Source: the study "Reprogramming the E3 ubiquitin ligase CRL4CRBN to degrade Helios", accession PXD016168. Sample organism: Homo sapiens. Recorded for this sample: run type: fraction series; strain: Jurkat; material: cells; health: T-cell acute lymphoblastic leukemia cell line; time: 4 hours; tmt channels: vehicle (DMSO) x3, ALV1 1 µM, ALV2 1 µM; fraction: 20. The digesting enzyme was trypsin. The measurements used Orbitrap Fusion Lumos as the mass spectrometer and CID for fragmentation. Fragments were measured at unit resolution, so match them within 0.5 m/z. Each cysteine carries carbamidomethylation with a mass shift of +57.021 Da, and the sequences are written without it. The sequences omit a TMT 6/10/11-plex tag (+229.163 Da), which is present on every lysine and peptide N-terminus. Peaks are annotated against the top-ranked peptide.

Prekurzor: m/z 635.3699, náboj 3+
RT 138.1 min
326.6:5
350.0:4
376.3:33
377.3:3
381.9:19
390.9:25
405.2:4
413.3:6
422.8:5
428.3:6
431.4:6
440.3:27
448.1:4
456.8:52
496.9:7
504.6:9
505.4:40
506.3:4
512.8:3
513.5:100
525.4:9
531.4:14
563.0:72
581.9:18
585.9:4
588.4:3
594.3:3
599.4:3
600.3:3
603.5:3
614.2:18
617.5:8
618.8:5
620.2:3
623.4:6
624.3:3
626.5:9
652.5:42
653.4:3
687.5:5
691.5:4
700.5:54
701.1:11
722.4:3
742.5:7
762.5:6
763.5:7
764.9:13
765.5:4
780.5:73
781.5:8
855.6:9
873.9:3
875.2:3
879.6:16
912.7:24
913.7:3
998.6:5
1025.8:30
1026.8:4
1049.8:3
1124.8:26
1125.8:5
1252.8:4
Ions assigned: 376.3 = y(1) | 505.4 = y(2) | 652.5 = y(3) | 780.5 = y(4) | 390.9 = y(4)^2+ | 879.6 = y(5) | 440.3 = y(5)^2+ | 496.9 = y(6)^2+ | 1049.8 = y(7) | 525.4 = y(7)^2+ | 581.9 = y(8)^2+ | 687.5 = y(10)^2+ | 531.4 = b(3) | 742.5 = b(5) | 855.6 = b(6) | 428.3 = b(6)^2+ | 912.7 = b(7) | 456.8 = b(7)^2+ | 1025.8 = b(8) | 513.5 = b(8)^2+ | 1124.8 = b(9) | 563.0 = b(9)^2+ | 1252.8 = b(10) | 700.5 = b(11)^2+ | 764.9 = b(12)^2+ | 762.5 = y(4)-18 | 763.5 = y(4)-17 | 504.6 = b(8)-18^2+ | 691.5 = b(11)-18^2+ | 377.3 = y(1) iso1 | 506.3 = y(2) iso1 | 653.4 = y(3) iso1 | 781.5 = y(4) iso1 | 913.7 = b(7) iso1 | 1026.8 = b(8) iso1 | 1125.8 = b(9) iso1
Peptide: STLPNLGLVQM[Oxidation]EK
Confidence: firm
PTMs: oxidation on M11
Elemental formula: C78[13C]8H148N18[15N]2O25S
Calculated mass: 1903.0854 Da
Matched intensity: 83%
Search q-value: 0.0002
Protein match: TBC1 domain family member 1 (TBC1D1, Q86TI0)
Position in protein: 1028-1040
Protein's organism: Homo sapiens
Measured neutral mass: 1903.088 Da